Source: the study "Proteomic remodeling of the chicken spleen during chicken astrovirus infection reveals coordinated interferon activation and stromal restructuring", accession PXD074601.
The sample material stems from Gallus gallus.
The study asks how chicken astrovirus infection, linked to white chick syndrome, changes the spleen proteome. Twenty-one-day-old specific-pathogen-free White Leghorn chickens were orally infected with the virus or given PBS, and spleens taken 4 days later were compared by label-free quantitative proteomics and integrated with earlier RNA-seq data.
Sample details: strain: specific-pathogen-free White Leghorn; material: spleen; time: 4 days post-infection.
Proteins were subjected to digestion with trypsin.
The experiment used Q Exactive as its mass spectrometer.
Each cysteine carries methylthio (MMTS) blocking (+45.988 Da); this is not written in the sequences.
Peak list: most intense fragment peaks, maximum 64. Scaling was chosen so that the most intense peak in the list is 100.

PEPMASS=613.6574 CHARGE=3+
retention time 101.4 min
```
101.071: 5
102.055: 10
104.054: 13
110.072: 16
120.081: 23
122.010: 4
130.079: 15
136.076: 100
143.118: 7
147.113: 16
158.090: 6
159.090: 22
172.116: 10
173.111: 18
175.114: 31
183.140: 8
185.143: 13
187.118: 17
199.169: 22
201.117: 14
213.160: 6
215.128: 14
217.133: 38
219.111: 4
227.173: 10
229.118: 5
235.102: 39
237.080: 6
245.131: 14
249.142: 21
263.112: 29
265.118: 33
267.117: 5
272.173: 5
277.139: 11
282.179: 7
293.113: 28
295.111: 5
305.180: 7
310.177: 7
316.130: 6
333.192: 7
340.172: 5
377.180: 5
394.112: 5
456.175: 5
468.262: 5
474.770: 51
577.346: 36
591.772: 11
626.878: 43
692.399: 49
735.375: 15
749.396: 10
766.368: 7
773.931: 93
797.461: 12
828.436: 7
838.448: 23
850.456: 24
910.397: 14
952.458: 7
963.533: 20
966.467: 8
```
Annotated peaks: 797.461 = y7, 577.346 = y10^2 +SIR, 626.878 = y11^2 +V, 692.399 = y12^2 +M, 773.931 = y13^2 +Y, 838.448 = y14^2 +E, 293.113 = b2 +YE, 456.175 = b3 +Y, 158.090 = y1-NH3, 265.118 = a2, 101.071 = imm. Q, 102.055 = imm. E, 104.054 = imm. M, 136.076 = imm. Y
ID: YEYMVSIRPQQLVGR
Probability correct: 90%
Chemical formula: C82H131N23O23S | Calculated monoisotopic mass: 1837.9509 Da | Error: -0.3 ppm | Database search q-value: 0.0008 | Neutral mass: 1837.950 Da | Residues whose order the peaks leave open: S6-R8, P9-R15